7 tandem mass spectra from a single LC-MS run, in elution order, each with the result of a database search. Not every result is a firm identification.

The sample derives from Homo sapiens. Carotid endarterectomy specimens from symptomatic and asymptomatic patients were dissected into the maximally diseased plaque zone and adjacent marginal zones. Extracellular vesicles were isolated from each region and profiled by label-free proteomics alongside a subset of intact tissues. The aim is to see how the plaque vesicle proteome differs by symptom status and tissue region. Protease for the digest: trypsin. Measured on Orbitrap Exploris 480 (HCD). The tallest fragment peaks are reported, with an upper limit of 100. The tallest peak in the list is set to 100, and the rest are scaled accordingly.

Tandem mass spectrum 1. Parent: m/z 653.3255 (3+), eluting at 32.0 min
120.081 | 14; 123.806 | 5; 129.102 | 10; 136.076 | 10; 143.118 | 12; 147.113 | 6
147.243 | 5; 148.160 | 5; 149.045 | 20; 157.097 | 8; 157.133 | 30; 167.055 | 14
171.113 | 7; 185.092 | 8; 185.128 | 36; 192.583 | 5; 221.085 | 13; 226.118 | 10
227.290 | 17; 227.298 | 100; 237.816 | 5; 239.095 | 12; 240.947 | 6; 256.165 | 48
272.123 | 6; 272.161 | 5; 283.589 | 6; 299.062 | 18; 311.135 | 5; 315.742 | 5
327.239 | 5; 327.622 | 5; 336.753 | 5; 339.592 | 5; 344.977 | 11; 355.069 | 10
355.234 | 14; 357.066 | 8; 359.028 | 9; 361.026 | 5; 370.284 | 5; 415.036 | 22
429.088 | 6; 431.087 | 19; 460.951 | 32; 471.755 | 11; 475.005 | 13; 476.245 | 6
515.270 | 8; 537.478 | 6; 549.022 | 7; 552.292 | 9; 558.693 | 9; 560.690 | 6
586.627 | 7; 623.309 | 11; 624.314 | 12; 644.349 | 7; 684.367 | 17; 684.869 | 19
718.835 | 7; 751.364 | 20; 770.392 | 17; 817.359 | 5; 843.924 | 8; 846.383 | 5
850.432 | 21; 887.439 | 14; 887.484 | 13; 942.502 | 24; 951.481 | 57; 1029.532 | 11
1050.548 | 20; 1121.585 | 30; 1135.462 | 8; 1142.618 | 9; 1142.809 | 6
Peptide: SPSFGDPQLSPEARPSTGK - very likely
Modifications: none
Precursor error: +0.3 ppm
Measured neutral mass: 1956.955 Da
Peak assignments: imm(F) at 120.081 | y1-H2O at 129.102 | y1 at 147.113 | a2 at 157.097 | b2 at 185.092 | b3 at 272.123 | y9^2+ at 471.755 | y10^2+ at 515.270 | y18^3+ at 624.314 | y13^2+ at 684.367 | y13^2+ M+1 at 684.869 | y15^2+ at 770.392 | y16^2+ at 843.924 | y17^2+ at 887.439 | y9 at 942.502 | y10 at 1029.532 | y11 at 1142.618

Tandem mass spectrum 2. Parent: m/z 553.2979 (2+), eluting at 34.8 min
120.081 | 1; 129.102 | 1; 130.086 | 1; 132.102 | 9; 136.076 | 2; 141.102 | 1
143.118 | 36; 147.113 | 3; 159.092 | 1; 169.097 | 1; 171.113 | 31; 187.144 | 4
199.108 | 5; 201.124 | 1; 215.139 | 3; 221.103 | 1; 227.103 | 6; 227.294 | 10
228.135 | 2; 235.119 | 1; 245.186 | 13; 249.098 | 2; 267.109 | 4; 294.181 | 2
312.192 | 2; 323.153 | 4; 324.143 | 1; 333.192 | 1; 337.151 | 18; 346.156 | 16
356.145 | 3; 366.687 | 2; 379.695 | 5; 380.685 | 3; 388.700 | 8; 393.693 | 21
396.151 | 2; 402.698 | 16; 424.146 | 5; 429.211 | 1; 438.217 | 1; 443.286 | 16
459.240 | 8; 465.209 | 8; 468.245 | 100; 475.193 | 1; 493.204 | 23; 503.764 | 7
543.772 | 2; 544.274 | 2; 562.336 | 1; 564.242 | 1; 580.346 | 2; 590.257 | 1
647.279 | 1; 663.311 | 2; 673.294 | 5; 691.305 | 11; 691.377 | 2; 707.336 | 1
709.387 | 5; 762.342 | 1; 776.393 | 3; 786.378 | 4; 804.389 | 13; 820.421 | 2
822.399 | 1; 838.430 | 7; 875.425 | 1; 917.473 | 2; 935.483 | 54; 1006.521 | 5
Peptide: VAPEEHPTLL - near certain
Modifications: none
Precursor error: -0.3 ppm
Measured neutral mass: 1104.581 Da
Peak assignments: y1 at 132.102 | int. AP-CO at 141.102 | a2 at 143.118 | int. AP at 169.097 | b2 at 171.113 | int. TL-CO at 187.144 | int. PT at 199.108 | int. TL at 215.139 | int. PE at 227.103 | int. HP at 235.119 | y2 at 245.186 | int. EH-H2O at 249.098 | int. EH at 267.109 | int. PTL-H2O at 294.181 | int. PTL at 312.192 | b6-H2O^2+ at 323.153 | int. PEE at 356.145 | b7^2+ at 380.685 | int. EEH at 396.151 | y4 at 443.286 | y8-H2O^2+ at 459.240 | int. EHPT at 465.209 | y8^2+ at 468.245 | int. PEEH at 493.204 | y9^2+ at 503.764 | y5-H2O at 562.336 | y5 at 580.346 | int. PEEHP at 590.257 | b6 at 663.311 | int. PEEHPT at 691.305 | y6-H2O at 691.377 | y6 at 709.387 | y7-H2O at 820.421 | y7 at 838.430 | y8-H2O at 917.473 | y8 at 935.483 | y9 at 1006.521

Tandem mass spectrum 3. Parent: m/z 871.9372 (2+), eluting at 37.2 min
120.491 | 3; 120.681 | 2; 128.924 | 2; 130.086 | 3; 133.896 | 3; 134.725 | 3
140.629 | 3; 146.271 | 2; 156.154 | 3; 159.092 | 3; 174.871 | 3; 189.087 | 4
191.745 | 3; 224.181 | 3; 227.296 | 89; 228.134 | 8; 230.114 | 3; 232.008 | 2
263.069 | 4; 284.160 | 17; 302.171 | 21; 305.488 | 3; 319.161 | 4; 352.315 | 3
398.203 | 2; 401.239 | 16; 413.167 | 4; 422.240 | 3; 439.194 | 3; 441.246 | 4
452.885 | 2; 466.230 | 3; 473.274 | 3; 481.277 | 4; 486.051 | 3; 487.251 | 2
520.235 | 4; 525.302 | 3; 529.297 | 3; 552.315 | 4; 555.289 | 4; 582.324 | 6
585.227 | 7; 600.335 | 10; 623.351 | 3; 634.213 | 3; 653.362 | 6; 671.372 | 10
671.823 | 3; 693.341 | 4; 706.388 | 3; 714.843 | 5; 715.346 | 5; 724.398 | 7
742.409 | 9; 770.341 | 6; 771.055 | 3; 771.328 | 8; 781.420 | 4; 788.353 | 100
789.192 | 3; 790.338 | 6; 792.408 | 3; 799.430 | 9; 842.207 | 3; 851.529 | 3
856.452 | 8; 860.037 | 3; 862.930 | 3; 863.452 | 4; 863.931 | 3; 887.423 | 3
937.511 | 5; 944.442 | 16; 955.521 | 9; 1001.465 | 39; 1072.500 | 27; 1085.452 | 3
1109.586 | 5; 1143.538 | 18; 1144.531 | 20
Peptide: TSIVQAAAGGVPGGGSNN(deam)GK - very likely
Modifications: deamidation on N18
Precursor error: +0.2 ppm
Measured neutral mass: 1741.860 Da
Peak assignments: y1-NH3 at 130.086 | b2 at 189.087 | int. VQ at 228.134 | b3-H2O at 284.160 | b3 at 302.171 | y3 at 319.161 | b4 at 401.239 | y5 at 520.235 | b5 at 529.297 | b6-H2O at 582.324 | b6 at 600.335 | b7-H2O at 653.362 | b7 at 671.372 | y16^2+ at 671.823 | b8-H2O at 724.398 | b8 at 742.409 | y9-H2O at 770.341 | y9-NH3 at 771.328 | b9-H2O at 781.420 | y9 at 788.353 | b9 at 799.430 | b10 at 856.452 | precursor-H2O^2+ at 862.930 | y10 at 887.423 | b11-H2O at 937.511 | y11 at 944.442 | b11 at 955.521 | y12 at 1001.465 | y13 at 1072.500 | b13 at 1109.586 | y14 at 1143.538

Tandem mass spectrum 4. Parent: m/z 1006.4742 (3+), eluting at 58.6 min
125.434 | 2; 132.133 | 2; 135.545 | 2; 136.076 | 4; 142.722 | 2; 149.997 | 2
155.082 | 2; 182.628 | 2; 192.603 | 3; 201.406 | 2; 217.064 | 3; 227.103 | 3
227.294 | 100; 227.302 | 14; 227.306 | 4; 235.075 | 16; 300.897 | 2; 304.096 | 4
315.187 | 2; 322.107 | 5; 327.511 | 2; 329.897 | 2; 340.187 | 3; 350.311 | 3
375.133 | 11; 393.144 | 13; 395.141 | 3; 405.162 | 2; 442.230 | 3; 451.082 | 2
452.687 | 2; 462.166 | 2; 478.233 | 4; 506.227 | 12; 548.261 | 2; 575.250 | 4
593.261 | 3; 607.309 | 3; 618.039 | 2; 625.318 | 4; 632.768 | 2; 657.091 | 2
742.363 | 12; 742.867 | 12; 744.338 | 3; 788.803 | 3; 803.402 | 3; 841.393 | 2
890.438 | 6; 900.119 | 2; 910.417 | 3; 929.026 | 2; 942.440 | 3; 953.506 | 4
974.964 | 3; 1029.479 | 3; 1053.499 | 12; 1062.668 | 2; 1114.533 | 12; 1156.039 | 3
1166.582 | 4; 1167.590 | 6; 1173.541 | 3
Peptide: M(ox)SSAISPTPEISSETPGYIYSSN(deam)FHAVK - likely
Measured neutral mass: 3016.401 Da
Peak assignments: imm(Y) at 136.076 | b2-H2O at 217.064 | b2 at 235.075 | b3-H2O at 304.096 | b3 at 322.107 | int. PEI at 340.187 | b4-H2O at 375.133 | b4 at 393.144 | int. SSET at 405.162 | b5-CH4SO at 442.230 | a5 at 478.233 | b5 at 506.227 | b6-H2O at 575.250 | b6 at 593.261 | int. PTPEIS at 625.318 | y13^2+ at 742.363 | y13^2+ M+1 at 742.867 | y7 at 803.402 | y8 at 890.438 | y9 at 1053.499 | y21-NH3^2+ at 1156.039 | y10 at 1166.582

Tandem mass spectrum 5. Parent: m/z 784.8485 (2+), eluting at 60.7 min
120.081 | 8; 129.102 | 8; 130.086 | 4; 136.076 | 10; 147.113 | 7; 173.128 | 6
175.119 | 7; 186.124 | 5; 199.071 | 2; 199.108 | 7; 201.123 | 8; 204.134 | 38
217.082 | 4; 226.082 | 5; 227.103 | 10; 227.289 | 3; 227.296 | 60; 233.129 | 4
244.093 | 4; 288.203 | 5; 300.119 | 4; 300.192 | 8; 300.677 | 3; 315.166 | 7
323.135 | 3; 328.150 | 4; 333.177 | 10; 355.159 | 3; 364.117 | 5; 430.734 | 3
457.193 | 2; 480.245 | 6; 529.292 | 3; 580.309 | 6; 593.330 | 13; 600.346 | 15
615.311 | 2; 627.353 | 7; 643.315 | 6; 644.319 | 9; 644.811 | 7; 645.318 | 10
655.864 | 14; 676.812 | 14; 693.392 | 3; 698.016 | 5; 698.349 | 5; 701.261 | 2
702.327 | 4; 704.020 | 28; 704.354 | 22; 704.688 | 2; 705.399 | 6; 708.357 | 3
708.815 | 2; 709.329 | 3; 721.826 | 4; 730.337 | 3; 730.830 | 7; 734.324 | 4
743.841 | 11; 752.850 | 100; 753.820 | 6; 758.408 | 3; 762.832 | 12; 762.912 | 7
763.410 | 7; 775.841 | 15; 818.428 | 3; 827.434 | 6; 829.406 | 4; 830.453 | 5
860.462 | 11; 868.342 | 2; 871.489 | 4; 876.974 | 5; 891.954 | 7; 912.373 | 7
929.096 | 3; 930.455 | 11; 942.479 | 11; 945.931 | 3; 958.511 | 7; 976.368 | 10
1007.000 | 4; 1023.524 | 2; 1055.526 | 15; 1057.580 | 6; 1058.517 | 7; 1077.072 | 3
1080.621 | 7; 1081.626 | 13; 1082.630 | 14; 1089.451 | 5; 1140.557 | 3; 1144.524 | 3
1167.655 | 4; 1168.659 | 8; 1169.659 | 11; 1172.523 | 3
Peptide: TDM(ox)FQTVDLFEGK, carrying a sodium ion in place of a proton (+21.982 Da) at an undetermined site - very likely
Measured neutral mass: 1567.682 Da
Peak assignments: imm(F) at 120.081 | y1-H2O at 129.102 | y1-NH3 at 130.086 | y1 at 147.113 | y2-H2O at 186.124 | b2-H2O at 199.071 | y2 at 204.134 | b2 at 217.082 | b3-CH4SO at 300.119 | y3-H2O at 315.166 | y3 at 333.177 | b3 at 364.117 | y4 at 480.245 | y5 at 593.330 | y11-CH4SO^2+ at 644.811 | y11-CH4SO^2+ M+1 at 645.318 | y11^2+ at 676.812 | y12-CH4SO^2+ at 702.327 | y6 at 730.337 | y12^2+ at 734.324 | precursor-CH4SO^2+ at 752.850 | precursor-H2O^2+ at 775.841 | y7 at 829.406 | b8-CH4SO at 912.373 | y8 at 930.455 | b8 at 976.368 | y9 at 1058.517 | b9 at 1089.451 | b10-CH4SO at 1172.523

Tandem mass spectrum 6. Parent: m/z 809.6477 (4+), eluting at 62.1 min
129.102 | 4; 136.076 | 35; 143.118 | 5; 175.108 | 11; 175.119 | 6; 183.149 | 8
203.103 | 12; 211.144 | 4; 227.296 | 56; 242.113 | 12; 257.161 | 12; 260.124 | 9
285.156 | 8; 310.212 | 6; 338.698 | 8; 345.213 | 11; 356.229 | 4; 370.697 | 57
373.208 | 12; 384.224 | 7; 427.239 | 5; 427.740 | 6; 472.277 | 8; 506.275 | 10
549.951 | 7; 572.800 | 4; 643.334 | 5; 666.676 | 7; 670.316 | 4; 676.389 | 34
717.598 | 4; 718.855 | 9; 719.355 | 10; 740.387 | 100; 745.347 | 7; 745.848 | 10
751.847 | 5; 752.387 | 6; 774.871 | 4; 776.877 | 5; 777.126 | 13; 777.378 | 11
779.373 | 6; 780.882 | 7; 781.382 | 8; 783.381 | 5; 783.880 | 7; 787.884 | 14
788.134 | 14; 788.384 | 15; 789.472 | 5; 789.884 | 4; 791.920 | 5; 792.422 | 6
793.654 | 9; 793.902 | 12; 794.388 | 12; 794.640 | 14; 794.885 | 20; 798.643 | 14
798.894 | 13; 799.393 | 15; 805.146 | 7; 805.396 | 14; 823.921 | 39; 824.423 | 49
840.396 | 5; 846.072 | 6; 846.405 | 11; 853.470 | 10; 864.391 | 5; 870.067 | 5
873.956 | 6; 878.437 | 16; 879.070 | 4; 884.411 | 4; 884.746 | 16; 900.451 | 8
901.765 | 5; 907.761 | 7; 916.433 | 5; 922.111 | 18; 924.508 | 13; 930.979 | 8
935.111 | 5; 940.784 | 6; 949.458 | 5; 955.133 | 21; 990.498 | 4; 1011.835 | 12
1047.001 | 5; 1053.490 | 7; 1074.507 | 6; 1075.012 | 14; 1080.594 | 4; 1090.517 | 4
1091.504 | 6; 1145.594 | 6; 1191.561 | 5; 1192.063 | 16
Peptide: QARNLITDIC(cam)TEQC(cam)TLSDQLLPKHC(cam)AK plus a sodium ion in place of a proton (+21.982 Da), site not determined - toss-up
Measured neutral mass: 3234.562 Da
Peak assignments: y1-H2O at 129.102 | y6^2+ at 370.697 | y7^2+ at 427.239 | y5 at 643.334 | y6 at 740.387 | precursor-H2O^4+ at 805.146 | precursor-NH3^4+ at 805.396 | y7 at 853.470 | b20^2+ at 1192.063

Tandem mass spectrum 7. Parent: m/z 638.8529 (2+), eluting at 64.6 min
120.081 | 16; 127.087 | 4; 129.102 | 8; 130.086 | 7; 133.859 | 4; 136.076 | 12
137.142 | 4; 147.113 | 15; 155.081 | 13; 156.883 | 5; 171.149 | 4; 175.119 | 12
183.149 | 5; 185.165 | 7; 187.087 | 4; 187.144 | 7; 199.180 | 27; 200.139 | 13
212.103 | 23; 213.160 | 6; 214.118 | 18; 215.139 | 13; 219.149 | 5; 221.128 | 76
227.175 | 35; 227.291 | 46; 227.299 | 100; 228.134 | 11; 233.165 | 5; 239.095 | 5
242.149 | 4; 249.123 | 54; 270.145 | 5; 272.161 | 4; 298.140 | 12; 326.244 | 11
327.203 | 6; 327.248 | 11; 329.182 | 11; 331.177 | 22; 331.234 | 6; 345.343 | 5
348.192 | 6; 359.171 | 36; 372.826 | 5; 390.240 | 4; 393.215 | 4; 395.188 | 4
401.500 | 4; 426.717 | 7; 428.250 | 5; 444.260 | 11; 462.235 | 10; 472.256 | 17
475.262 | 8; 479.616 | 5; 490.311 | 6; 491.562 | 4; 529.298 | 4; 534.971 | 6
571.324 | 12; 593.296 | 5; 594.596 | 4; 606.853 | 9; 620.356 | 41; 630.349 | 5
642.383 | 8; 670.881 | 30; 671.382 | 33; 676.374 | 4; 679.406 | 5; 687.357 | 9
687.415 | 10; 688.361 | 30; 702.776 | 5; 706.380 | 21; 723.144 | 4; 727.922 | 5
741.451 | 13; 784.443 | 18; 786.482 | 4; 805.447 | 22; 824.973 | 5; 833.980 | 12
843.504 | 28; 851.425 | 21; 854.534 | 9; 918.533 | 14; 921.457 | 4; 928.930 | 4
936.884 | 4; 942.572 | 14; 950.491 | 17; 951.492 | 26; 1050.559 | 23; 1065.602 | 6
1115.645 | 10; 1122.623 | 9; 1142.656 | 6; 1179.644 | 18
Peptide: PGGFLVIM(ox)DALK - near certain
Modifications: oxidation on M8
Precursor error: +1.2 ppm
Measured neutral mass: 1275.691 Da
Peak assignments: imm(F) at 120.081 | a2 at 127.087 | y1-H2O at 129.102 | y1-NH3 at 130.086 | y1 at 147.113 | b2 at 155.081 | b3 at 212.103 | int. LVI at 326.244 | a4 at 331.177 | y3 at 331.234 | b4 at 359.171 | y4-H2O at 428.250 | a5 at 444.260 | b5 at 472.256 | y5-CH4SO at 529.298 | b6 at 571.324 | y5 at 593.296 | precursor-CH4SO^2+ at 606.853 | y6-CH4SO at 642.383 | y6 at 706.380 | y7-CH4SO at 741.451 | y7 at 805.447 | y8-CH4SO at 854.534 | y8 at 918.533 | y9 at 1065.602 | y11-CH4SO at 1115.645 | y10 at 1122.623 | y11 at 1179.644